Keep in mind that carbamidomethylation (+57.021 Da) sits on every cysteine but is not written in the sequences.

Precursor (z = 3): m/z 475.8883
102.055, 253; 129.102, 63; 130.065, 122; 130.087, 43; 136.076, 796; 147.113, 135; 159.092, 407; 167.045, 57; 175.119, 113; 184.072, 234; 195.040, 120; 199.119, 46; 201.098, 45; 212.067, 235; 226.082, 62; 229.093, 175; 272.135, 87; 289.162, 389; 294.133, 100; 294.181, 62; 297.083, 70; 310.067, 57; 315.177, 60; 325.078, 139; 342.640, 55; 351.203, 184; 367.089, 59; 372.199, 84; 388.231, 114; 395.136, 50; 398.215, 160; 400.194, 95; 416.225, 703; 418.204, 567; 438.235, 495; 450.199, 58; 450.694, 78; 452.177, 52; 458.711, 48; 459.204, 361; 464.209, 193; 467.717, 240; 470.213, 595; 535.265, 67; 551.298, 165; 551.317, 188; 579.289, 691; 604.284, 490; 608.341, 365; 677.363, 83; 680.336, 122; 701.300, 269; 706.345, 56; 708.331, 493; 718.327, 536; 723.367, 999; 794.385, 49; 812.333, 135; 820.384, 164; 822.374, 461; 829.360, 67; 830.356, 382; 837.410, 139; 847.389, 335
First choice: RASTYENWENR (99%)
Calculated monoisotopic mass: 1424.6433 Da | Error: -0.2 ppm | Matched intensity: 53% | Protein match: Condensin complex subunit 1 (dpy-28, Q9U2M1) | Protein positions: 96-106
Peak identities: E immonium 102.055, Y immonium 136.076, W immonium 159.092, y1 175.119, y2-NH3 272.135, y2 289.162, y4-NH3++ 294.133, b3 315.177, a4 388.231, b4-H2O 398.215, y3-H2O 400.194, b4 416.225, y3 418.204, parent-NH3+++ 470.213, b5 579.289, y4 604.284, a6 680.336, y5-NH3 701.300, b6 708.331, y5 718.327, b7 822.374, y6-H2O 829.360

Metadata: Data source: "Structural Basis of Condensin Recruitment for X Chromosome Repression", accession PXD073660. The sample was sourced from Caenorhabditis elegans. Experimental condition: treatment: BS3 cross-linking; dose: 0.5 mM BS3; extract: in-gel trypsin digest of cross-linked bands. The proteins were cleaved with trypsin. The instrument used was Orbitrap Ascend.